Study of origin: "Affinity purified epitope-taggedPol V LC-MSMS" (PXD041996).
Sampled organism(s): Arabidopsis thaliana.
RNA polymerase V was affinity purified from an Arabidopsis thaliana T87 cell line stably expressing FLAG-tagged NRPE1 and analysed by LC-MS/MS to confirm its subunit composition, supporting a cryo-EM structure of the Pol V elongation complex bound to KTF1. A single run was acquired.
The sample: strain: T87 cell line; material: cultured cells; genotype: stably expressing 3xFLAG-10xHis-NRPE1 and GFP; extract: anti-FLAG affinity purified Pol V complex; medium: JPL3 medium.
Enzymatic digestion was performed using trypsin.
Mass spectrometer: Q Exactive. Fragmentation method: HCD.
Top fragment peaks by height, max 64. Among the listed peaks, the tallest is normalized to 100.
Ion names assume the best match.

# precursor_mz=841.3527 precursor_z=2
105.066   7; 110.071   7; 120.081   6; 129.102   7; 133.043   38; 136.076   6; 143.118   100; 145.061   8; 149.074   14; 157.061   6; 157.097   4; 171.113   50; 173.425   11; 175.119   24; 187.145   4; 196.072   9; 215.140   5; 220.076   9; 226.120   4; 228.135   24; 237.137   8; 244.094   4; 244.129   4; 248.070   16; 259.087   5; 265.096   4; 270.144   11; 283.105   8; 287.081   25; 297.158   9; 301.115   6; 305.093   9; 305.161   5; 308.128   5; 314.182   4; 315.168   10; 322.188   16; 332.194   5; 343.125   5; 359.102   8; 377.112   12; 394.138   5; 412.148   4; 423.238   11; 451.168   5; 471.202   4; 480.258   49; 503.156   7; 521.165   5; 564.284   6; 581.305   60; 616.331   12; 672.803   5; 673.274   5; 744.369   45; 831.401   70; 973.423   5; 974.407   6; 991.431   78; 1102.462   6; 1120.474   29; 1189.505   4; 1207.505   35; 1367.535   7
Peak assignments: 143.118 a2, 991.431 y8, 831.401 y7, 581.305 y5, 171.113 b2, 480.258 y4, 744.369 y6, 133.043 Imm-C(cam), 1207.505 y10, 1120.474 y9, 287.081 internal GSC[+57.0215]-H2O, 228.135 b3, 175.119 y1, 322.188 y2, 248.070 internal SC[+57.0215], 377.112 internal C[+57.0215]SE, 423.238 y3, 315.168 b4, 297.158 b4-H2O, 220.076 internal SC[+57.0215]-CO, 305.093 internal GSC[+57.0215], 359.102 internal C[+57.0215]SE-H2O, 145.061 internal GS, 1367.535 y11, 129.102 internal VG-CO, 974.407 y8-NH3, 120.081 Imm-F, 136.076 Imm-Y, 564.284 y5-NH3, 1102.462 y9-H2O, 305.161 y2-NH3, 973.423 y8-H2O, 1189.505 y10-H2O, 226.120 internal VGS-H2O, 244.129 internal VGS, 157.097 internal VG
Sequence: AVGSC[+57.0215]SEC[+57.0215]SYTGTFR
Estimated probability: 99%
Alternative assignments: n/a
Calculated mass: 1680.6872 Da
Error: +2.2 ppm
Intensity explained: 81%
Backbone bonds with an ion: 13 of 14
Measured neutral mass: 1680.691 Da